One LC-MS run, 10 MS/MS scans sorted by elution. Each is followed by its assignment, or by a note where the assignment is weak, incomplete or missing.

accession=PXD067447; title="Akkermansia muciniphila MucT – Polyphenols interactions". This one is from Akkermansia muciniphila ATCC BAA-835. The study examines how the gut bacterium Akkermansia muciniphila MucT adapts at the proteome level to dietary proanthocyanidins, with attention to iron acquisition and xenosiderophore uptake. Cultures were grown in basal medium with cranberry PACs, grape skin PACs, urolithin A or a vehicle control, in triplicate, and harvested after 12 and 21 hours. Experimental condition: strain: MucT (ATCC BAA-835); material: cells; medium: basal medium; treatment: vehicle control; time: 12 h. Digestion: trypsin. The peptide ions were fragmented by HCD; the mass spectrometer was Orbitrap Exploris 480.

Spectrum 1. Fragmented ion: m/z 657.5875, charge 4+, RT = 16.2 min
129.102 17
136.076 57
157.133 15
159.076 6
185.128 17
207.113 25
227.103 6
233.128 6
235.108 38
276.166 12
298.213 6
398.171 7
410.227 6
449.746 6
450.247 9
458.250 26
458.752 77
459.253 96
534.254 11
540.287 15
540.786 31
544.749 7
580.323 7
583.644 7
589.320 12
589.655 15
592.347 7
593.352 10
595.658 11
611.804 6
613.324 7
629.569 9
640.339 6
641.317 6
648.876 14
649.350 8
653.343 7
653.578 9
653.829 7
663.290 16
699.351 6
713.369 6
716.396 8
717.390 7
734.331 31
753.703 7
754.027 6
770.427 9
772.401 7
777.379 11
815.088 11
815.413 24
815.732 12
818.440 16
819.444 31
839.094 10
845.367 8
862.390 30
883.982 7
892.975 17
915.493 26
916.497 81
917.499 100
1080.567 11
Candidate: LALAKAEIDREKSNPEQAEEETR (strong)
Calculated monoisotopic mass: 2626.3198 Da; Precursor mass error: +0.4 ppm; Matched intensity: 18%; Cleavages seen: 9 of 22; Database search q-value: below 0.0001; From protein: TPR repeat-containing protein (Amuc_0466, B2UNJ2)
Peak labels:
m/z 276.166: y2
m/z 534.254: y4
m/z 663.290: y5
m/z 734.331: y6
m/z 862.390: y7
m/z 544.749: y9²⁺
m/z 753.703: y19³⁺
m/z 777.379: y20³⁺
m/z 185.128: b2
m/z 298.213: b3
m/z 770.427: b14²⁺
m/z 589.320: b16³⁺
m/z 845.367: y7-NH3
m/z 157.133: a2
m/z 589.655: b16³⁺ isotope
Apparently also in the isolation window: AYYPPEPYKGK [z=2] - b2 235.108, b3 398.171, y5 592.347, y7 818.440, y8 915.493

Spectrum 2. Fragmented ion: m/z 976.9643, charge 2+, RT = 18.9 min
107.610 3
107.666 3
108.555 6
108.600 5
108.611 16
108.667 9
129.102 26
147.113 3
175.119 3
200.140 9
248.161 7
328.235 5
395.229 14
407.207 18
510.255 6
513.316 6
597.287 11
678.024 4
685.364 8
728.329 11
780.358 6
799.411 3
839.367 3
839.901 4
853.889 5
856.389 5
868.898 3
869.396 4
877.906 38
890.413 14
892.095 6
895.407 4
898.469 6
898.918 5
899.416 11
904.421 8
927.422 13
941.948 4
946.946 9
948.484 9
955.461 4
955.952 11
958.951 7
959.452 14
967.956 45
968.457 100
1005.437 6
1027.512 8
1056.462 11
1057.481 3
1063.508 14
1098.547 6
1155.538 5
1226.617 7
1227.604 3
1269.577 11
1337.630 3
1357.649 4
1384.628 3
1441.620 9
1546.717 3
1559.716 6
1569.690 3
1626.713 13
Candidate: FREREGDDEVVVDTMR (strong)
Calculated monoisotopic mass: 1951.9058 Da; Precursor mass error: +4.2 ppm; Matched intensity: 34%; Cleavages seen: 4 of 15; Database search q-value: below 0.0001; From protein: 3-isopropylmalate dehydrogenase (leuB, B2UQ84)
Peak labels:
m/z 175.119: y1
m/z 407.207: y3
m/z 948.484: y8
m/z 1063.508: y9
m/z 890.413: b7
m/z 1005.437: b8
m/z 1546.717: b13
m/z 967.956: p-H2O²⁺
m/z 968.457: p-NH3²⁺

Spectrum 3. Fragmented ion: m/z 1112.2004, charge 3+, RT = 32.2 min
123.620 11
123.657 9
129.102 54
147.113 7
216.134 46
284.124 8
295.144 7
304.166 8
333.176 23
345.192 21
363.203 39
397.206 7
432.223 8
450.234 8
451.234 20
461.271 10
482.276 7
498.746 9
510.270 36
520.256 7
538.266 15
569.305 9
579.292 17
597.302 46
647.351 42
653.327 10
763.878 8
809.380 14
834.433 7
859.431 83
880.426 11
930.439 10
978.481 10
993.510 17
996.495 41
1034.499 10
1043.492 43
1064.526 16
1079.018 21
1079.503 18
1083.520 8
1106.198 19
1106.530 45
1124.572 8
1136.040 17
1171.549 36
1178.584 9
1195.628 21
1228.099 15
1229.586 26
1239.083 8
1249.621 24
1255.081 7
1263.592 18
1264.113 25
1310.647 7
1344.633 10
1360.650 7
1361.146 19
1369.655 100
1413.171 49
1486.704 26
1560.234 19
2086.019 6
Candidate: SKFFSPDALANAPEGFECLDAKHPDWKGEK (very strong)
Calculated monoisotopic mass: 3333.5765 Da; Precursor mass error: +0.9 ppm; Matched intensity: 87%; Cleavages seen: 21 of 29; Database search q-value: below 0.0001; From protein: Pyruvate flavodoxin/ferredoxin oxidoreductase domain protein (Amuc_0799, B2UQ98)
Peak labels:
m/z 147.113: y1
m/z 333.176: y3
m/z 461.271: y4
m/z 647.351: y5
m/z 859.431: y7
m/z 996.495: y8
m/z 498.746: y8²⁺
m/z 1124.572: y9
m/z 1195.628: y10
m/z 1310.647: y11
m/z 763.878: y13²⁺
m/z 930.439: y16²⁺
m/z 1043.492: y18²⁺
m/z 1079.018: y19²⁺
m/z 1136.040: y20²⁺
m/z 1171.549: y21²⁺
m/z 1228.099: y22²⁺
m/z 1263.592: y23²⁺
m/z 1369.655: y25²⁺
m/z 1413.171: y26²⁺
m/z 1486.704: y27²⁺
m/z 1560.234: y28²⁺
m/z 216.134: b2
m/z 363.203: b3
m/z 510.270: b4
m/z 597.302: b5
m/z 809.380: b7
m/z 880.426: b8
m/z 993.510: b9
m/z 1064.526: b10
m/z 1178.584: b11
m/z 1249.621: b12
m/z 1344.633: b25²⁺
m/z 129.102: y1-H2O
m/z 978.481: y8-H2O
m/z 1034.499: y18-H2O²⁺
m/z 1255.081: y23-NH3²⁺
m/z 1360.650: y25-H2O²⁺
m/z 1361.146: y25-NH3²⁺
m/z 345.192: b3-H2O
m/z 579.292: b5-H2O
m/z 1229.586: b23-H2O²⁺
m/z 482.276: a4
m/z 569.305: a5
m/z 1106.198: p-H2O³⁺
m/z 1106.530: p-NH3³⁺
m/z 284.124: internal-PDA
m/z 295.144: internal-FF
m/z 397.206: internal-PDAL

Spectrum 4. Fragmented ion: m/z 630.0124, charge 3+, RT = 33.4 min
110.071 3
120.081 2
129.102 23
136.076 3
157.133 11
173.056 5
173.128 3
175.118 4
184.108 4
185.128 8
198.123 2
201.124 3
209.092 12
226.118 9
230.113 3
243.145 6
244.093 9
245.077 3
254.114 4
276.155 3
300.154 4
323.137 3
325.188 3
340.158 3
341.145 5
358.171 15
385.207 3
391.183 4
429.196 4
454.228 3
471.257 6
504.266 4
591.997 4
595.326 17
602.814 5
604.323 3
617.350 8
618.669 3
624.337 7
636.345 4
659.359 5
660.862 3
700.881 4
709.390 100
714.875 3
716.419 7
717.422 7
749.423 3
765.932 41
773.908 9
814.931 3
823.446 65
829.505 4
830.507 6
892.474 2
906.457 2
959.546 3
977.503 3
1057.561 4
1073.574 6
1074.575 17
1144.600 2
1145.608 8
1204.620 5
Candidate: NKDIPLNVAYAMLNRR (strong)
Calculated monoisotopic mass: 1887.0149 Da; Precursor mass error: +0.3 ppm; Matched intensity: 54%; Cleavages seen: 7 of 15; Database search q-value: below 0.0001; From protein: Peptidase M16 domain protein (Amuc_0576, B2UPD6)
Peak labels:
m/z 175.118: y1
m/z 604.323: y10²⁺
m/z 660.862: y11²⁺
m/z 709.390: y12²⁺
m/z 765.932: y13²⁺
m/z 823.446: y14²⁺
m/z 591.997: y15³⁺
m/z 243.145: b2
m/z 358.171: b3
m/z 471.257: b4
m/z 906.457: y7-NH3
m/z 977.503: y8-NH3
m/z 700.881: y12-NH3²⁺
m/z 814.931: y14-NH3²⁺
m/z 226.118: b2-NH3
m/z 340.158: b3-H2O
m/z 341.145: b3-NH3
m/z 454.228: b4-NH3
m/z 624.337: p-NH3³⁺
m/z 325.188: internal-PLN
m/z 136.076: immonium Y

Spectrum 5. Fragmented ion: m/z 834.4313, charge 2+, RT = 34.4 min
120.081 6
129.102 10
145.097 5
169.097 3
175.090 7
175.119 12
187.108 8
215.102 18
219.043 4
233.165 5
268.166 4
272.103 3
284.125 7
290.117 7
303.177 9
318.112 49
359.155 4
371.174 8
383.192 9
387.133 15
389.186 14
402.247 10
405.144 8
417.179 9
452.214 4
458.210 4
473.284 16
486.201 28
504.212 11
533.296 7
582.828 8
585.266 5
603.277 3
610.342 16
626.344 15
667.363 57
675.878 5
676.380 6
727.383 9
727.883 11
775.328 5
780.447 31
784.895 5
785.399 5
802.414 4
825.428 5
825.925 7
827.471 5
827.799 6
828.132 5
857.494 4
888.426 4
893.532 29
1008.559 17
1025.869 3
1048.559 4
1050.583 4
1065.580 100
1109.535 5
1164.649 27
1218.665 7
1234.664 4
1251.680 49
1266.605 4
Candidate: VDCVSVGDLLGHAVQR (very strong)
Calculated monoisotopic mass: 1666.8461 Da; Precursor mass error: +1.2 ppm; Matched intensity: 82%; Cleavages seen: 15 of 15; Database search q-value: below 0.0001; From protein: Ribose-phosphate pyrophosphokinase (prs, B2UL20)
Peak labels:
m/z 175.119: y1
m/z 303.177: y2
m/z 402.247: y3
m/z 473.284: y4
m/z 610.342: y5
m/z 667.363: y6
m/z 780.447: y7
m/z 893.532: y8
m/z 1008.559: y9
m/z 1065.580: y10
m/z 533.296: y10²⁺
m/z 1164.649: y11
m/z 582.828: y11²⁺
m/z 1251.680: y12
m/z 626.344: y12²⁺
m/z 675.878: y13²⁺
m/z 727.383: y14²⁺
m/z 784.895: y15²⁺
m/z 215.102: b2
m/z 318.112: b3
m/z 417.179: b4
m/z 504.212: b5
m/z 603.277: b6
m/z 775.328: b8
m/z 1266.605: b13
m/z 1048.559: y10-NH3
m/z 1234.664: y12-NH3
m/z 486.201: b5-H2O
m/z 585.266: b6-H2O
m/z 187.108: a2
m/z 290.117: a3
m/z 389.186: a4
m/z 825.428: p-H2O²⁺
m/z 825.925: p-NH3²⁺
m/z 219.043: internal-DC
m/z 359.155: internal-SVGD
m/z 405.144: internal-DCVS
m/z 676.380: y13²⁺ isotope
m/z 727.883: y14²⁺ isotope
m/z 785.399: y15²⁺ isotope

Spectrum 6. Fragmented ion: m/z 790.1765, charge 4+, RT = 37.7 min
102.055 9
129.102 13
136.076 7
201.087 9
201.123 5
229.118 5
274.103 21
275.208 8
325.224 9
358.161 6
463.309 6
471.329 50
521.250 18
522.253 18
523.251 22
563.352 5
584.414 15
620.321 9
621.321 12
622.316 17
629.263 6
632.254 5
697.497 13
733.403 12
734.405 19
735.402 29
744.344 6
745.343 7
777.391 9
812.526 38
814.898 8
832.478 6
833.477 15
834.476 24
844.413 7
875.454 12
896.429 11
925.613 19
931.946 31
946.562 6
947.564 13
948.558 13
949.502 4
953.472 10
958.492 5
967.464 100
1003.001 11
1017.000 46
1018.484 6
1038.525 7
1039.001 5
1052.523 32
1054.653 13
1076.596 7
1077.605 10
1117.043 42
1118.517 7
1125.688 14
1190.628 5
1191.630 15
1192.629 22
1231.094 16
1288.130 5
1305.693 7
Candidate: YFRFSALSEAQGRDYAAVAELDIIPVKK (strong)
Calculated monoisotopic mass: 3156.6608 Da; Precursor mass error: +5.1 ppm; Matched intensity: 55%; Cleavages seen: 12 of 27; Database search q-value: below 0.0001; From protein: beta-galactosidase (Amuc_0824, B2UQC2)
Peak labels:
m/z 275.208: y2
m/z 471.329: y4
m/z 584.414: y5
m/z 697.497: y6
m/z 812.526: y7
m/z 925.613: y8
m/z 463.309: y8²⁺
m/z 1054.653: y9
m/z 1125.688: y10
m/z 563.352: y10²⁺
m/z 814.898: b14²⁺
m/z 896.429: b15²⁺
m/z 931.946: b16²⁺
m/z 967.464: b17²⁺
m/z 1017.000: b18²⁺
m/z 1052.523: b19²⁺
m/z 1117.043: b20²⁺
m/z 1231.094: b22²⁺
m/z 129.102: y1-H2O
m/z 201.087: internal-EA
m/z 201.123: internal-LS
m/z 229.118: internal-LD
m/z 325.224: internal-PVK
m/z 358.161: internal-ELD
m/z 102.055: immonium E
m/z 136.076: immonium Y

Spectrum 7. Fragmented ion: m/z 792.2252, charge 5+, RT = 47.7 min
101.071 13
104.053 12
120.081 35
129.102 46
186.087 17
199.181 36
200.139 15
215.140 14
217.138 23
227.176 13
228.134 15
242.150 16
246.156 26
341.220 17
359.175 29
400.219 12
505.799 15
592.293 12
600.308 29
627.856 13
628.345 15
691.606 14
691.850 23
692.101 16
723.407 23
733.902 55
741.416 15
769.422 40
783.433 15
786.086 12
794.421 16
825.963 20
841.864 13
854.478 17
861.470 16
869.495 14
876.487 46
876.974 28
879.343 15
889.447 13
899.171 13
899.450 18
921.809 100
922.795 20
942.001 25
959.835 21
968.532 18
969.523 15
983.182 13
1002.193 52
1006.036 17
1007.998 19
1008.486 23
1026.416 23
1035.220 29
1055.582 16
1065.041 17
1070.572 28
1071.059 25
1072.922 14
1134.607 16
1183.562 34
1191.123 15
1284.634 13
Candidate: LIEQASVIVGALPYLQAYRDKTFLIKFGGSAMDDAR (strong)
Calculated monoisotopic mass: 3956.0870 Da; Precursor mass error: +0.7 ppm; Matched intensity: 32%; Cleavages seen: 9 of 35; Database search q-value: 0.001; From protein: Acetylglutamate kinase (argB, B2URE3)
Peak labels:
m/z 246.156: y2
m/z 1026.416: y10
m/z 889.447: y23³⁺
m/z 921.809: y24³⁺
m/z 983.182: y26³⁺
m/z 1002.193: y27³⁺
m/z 1035.220: y28³⁺
m/z 227.176: b2
m/z 741.416: b7
m/z 723.407: b7-H2O
m/z 199.181: a2
m/z 228.134: internal-VGA
m/z 242.150: internal-GAL
m/z 341.220: internal-IVGA
m/z 101.071: immonium Q
m/z 104.053: immonium M
m/z 120.081: immonium F

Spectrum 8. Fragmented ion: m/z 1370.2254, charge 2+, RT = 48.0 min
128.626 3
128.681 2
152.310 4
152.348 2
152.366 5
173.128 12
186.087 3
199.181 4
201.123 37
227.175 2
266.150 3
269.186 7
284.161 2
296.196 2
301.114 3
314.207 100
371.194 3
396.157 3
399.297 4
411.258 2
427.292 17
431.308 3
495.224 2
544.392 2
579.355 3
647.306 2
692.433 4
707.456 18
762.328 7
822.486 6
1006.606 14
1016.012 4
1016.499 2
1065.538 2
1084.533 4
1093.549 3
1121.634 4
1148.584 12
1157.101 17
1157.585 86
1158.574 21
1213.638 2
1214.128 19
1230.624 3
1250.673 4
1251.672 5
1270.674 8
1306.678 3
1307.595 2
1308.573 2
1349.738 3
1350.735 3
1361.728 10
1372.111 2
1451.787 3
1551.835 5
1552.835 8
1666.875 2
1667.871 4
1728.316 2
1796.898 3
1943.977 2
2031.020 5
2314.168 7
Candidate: SIIIPSVSFEDTTVEDAIDYLRKK (very strong)
Calculated monoisotopic mass: 2738.4378 Da; Precursor mass error: -0.6 ppm; Matched intensity: 51%; Cleavages seen: 13 of 23; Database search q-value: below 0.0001; From protein: Type II and III secretion system protein (Amuc_1098, B2UR39)
Peak labels:
m/z 431.308: y3
m/z 544.392: y4
m/z 707.456: y5
m/z 822.486: y6
m/z 1006.606: y8
m/z 1121.634: y9
m/z 1250.673: y10
m/z 1349.738: y11
m/z 1551.835: y13
m/z 1666.875: y14
m/z 1213.638: y21²⁺
m/z 201.123: b2
m/z 314.207: b3
m/z 427.292: b4
m/z 296.196: b3-H2O
m/z 692.433: b7-H2O
m/z 173.128: a2
m/z 399.297: a4
m/z 199.181: internal-II-CO
m/z 227.175: internal-II
m/z 266.150: internal-PSV-H2O
m/z 284.161: internal-PSV
m/z 371.194: internal-PSVS
m/z 411.258: internal-IIPS
m/z 647.306: internal-PSVSFE
m/z 1251.672: y10 isotope
m/z 1350.735: y11 isotope
m/z 1552.835: y13 isotope
m/z 1667.871: y14 isotope

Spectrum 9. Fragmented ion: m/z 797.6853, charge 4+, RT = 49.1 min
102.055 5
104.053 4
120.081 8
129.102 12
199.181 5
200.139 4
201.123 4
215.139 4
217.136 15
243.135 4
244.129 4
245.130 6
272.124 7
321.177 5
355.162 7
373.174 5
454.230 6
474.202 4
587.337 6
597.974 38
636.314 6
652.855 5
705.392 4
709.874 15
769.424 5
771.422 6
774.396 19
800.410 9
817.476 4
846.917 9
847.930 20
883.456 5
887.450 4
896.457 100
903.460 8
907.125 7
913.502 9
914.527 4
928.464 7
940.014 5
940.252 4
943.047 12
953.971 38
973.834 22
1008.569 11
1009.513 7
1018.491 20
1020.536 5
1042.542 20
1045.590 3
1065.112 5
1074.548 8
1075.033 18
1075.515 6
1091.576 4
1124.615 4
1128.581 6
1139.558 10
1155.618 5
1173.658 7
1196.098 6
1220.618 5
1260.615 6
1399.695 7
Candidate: MTIDEQLDILMGGTAVVISREELKERLK (weak)
Peak labels:
m/z 914.527: y16²⁺
m/z 943.047: y17²⁺
m/z 1008.569: y18²⁺
m/z 1065.112: y19²⁺
m/z 129.102: y1-H2O
m/z 200.139: y3-NH3²⁺
m/z 1128.581: b21-NH3²⁺
m/z 102.055: immonium E
m/z 104.053: immonium M

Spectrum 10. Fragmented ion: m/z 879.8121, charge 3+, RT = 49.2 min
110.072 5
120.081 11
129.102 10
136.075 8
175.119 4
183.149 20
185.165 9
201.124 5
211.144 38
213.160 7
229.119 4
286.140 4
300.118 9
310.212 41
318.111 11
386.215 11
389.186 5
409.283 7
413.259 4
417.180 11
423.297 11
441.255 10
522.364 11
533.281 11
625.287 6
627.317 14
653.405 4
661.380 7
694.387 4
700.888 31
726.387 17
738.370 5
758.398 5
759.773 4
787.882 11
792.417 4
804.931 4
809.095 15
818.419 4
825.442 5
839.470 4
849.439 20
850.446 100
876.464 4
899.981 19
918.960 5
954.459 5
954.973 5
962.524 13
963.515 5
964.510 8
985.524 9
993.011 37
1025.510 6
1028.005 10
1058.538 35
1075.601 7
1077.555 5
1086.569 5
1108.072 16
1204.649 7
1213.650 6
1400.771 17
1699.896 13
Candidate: VLPLVMGEVPSDPVEILGMKFPNR (very strong)
Calculated monoisotopic mass: 2636.4070 Da; Precursor mass error: +2.8 ppm; Matched intensity: 80%; Cleavages seen: 19 of 23; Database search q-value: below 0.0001; From protein: Dihydroorotate dehydrogenase (quinone) (pyrD, B2UNA2)
Peak labels:
m/z 175.119: y1
m/z 386.215: y3
m/z 533.281: y4
m/z 661.380: y5
m/z 792.417: y6
m/z 849.439: y7
m/z 962.524: y8
m/z 1075.601: y9
m/z 1204.649: y10
m/z 1400.771: y12
m/z 700.888: y12²⁺
m/z 758.398: y13²⁺
m/z 1699.896: y15
m/z 850.446: y15²⁺
m/z 899.981: y16²⁺
m/z 964.510: y17²⁺
m/z 993.011: y18²⁺
m/z 1058.538: y19²⁺
m/z 1108.072: y20²⁺
m/z 809.095: y22³⁺
m/z 213.160: b2
m/z 310.212: b3
m/z 423.297: b4
m/z 522.364: b5
m/z 653.405: b6
m/z 839.470: b8
m/z 185.165: a2
m/z 183.149: internal-LP-CO
m/z 201.124: internal-EV-CO
m/z 211.144: internal-LP
m/z 229.119: internal-EV
m/z 286.140: internal-GEV
m/z 300.118: internal-PSD
m/z 318.111: internal-MGE
m/z 417.180: internal-VMGE
m/z 441.255: internal-PLVM
m/z 625.287: internal-PSDPVE
m/z 627.317: internal-PLVMGE
m/z 120.081: immonium F